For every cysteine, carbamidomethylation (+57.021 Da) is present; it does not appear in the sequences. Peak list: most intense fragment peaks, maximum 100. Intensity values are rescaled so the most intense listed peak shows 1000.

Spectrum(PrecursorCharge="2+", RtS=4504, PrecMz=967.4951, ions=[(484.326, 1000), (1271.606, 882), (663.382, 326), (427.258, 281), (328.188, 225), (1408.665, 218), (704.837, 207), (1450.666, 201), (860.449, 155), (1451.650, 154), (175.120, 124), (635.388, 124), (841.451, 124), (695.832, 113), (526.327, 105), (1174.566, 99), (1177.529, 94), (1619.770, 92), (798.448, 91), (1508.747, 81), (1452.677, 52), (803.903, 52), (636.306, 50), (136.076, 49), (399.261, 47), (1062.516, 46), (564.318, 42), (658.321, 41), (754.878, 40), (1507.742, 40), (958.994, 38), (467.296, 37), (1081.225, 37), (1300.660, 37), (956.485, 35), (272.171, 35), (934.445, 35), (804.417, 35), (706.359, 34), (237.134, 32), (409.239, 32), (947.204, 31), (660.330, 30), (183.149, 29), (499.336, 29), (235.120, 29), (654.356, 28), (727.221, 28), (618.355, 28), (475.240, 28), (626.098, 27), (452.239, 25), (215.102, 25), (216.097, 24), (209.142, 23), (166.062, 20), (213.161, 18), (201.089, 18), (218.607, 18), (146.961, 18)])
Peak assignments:
- y(1), 175.120
- VH-CO internal, 209.142
- LV internal, 213.161
- b(2), 215.102
- HP internal, 235.120
- VH internal, 237.134
- b(3), 328.188
- a(4), 399.261
- b(4)-H2O, 409.239
- b(4), 427.258
- y(4)-NH3, 467.296
- y(4), 484.326
- b(5), 526.327
- a(6), 635.388
- y(11)++, 636.306
- b(6), 663.382
- y(12)-H2O++, 695.832
- y(12)++, 704.837
- y(14)++, 803.903
- y(7), 841.451
- y(15)++, 860.449
- y(8), 956.485
- parent-NH3++, 958.994
- y(10), 1174.566
- y(11), 1271.606
- y(12), 1408.665
- b(13), 1450.666
- y(13), 1507.742
Best candidate: VDLVVHPSMDQNDPLVR, probability 99%
Chemical formula: C83H136N24O27S | Monoisotopic mass: 1932.9727 Da | Cleavages seen: 10 of 16 | Protein: General transcription factor 3C polypeptide 1 (GTF3C1, Q12789) | Protein positions: 688-704 | Observed mass: 1932.976 Da | Stretches of unproven order: V1-D2, S8-M9, Q11-D13, P14-V16

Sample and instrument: The sample originates from Homo sapiens. Conditions of this sample: treatment: SP1 motif DNA; method: label-free; digestion: trypsin and LysC. The protease used was trypsin. MS2 fragmentation method: HCD.